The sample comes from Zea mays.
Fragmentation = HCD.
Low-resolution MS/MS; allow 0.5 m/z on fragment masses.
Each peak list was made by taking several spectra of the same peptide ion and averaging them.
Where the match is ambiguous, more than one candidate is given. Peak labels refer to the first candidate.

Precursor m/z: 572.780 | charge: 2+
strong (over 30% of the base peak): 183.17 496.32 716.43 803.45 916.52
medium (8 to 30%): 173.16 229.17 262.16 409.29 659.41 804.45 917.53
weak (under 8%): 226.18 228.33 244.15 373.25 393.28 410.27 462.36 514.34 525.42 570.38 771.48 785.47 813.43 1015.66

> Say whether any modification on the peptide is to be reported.
No, none.

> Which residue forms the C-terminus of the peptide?
Lysine (K).

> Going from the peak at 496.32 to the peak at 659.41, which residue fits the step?
gap=163.09; residue=tyrosine (Y); residue mass=163.06

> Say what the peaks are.
262.16 y2+; 409.29 y3+; 496.32 y4+; 659.41 y5+; 716.43 y6+; 803.45 y7+; 916.52 y8+; 229.17 b2+; 244.15 y2-H2O+; 785.47 y7-H2O+; 393.28 y7-H2O++; 410.27 y3+ isotope; 804.45 y7+ isotope; 917.53 y8+ isotope

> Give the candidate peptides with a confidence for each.
  EVLSGYSFDK (firm, 99%)